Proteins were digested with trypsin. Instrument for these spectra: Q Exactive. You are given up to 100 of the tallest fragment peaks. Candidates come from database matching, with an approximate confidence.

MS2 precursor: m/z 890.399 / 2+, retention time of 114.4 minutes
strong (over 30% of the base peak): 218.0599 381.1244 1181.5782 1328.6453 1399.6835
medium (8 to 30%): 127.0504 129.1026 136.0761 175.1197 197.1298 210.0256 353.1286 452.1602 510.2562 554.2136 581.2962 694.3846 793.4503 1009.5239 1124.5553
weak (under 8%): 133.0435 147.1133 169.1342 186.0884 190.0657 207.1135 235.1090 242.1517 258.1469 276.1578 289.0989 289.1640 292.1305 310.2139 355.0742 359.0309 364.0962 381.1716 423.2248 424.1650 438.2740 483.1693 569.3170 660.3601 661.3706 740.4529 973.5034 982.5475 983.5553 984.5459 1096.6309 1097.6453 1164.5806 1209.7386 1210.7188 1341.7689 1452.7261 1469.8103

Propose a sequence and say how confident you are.
C(cam)GYAFGDTDVIASFEK, probability 99%

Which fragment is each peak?
- 129.1026: y1-H2O
- 133.0435: a1
- 136.0761: imm(Y)
- 147.1133: y1
- 190.0657: a2
- 207.1135: internal YA-CO
- 218.0599: b2
- 235.1090: internal YA
- 258.1469: y2-H2O
- 276.1578: y2
- 292.1305: internal GYA
- 353.1286: a3
- 381.1244: b3
- 423.2248: y3
- 424.1650: a4
- 452.1602: b4
- 510.2562: y4
- 581.2962: y5
- 694.3846: y6
- 793.4503: y7
- 1009.5239: y9
- 1124.5553: y10
- 1181.5782: y11
- 1328.6453: y12
- 1399.6835: y13

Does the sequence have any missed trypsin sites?
There are none.

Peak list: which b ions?
b2, b3 and b4.

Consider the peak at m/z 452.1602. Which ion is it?
The ion b4 gives the peak at m/z 452.1602; it corresponds to the first 4 residues (CGYA), charge 1+.

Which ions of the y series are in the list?
y1, y2, y3, y4, y5, y6, y7, y9, y10, y11, y12 and y13.